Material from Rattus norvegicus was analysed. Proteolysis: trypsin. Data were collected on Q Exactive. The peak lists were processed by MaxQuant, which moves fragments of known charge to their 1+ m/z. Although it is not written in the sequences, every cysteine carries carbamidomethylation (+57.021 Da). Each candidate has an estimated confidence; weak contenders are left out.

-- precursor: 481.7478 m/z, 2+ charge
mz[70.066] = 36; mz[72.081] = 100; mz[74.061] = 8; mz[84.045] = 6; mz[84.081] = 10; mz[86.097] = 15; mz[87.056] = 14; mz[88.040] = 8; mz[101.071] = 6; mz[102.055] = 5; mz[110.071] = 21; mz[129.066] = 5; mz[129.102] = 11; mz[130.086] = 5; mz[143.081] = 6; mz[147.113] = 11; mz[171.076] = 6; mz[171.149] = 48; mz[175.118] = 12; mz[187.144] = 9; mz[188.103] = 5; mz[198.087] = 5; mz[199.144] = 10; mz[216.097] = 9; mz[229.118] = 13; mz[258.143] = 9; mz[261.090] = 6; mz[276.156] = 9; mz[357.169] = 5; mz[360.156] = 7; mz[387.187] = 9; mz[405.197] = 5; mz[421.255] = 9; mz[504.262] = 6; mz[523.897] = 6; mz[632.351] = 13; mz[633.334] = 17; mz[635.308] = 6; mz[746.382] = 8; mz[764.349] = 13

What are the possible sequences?
VVEMVEEK - high, 99%

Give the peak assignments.
- y1, 147.113
- y2, 276.156
- y3, 405.197
- y4, 504.262
- y5, 635.308
- y6, 764.349
- b2, 199.144
- y1-18, 129.102
- y1-17, 130.086
- y2-18, 258.143
- y3-18, 387.187
- a2, 171.149
- internal VE, 229.118
- internal EM, 261.090
- internal VEM, 360.156
- imm V, 72.081
- imm E-18, 84.045
- imm K-17, 84.081
- imm E, 102.055

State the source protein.
La ribonucleoprotein 1, translational regulator (Larp1, A0A8I6GJC3), residues 573 to 580; the same sequence is also encoded elsewhere (other genes: 1).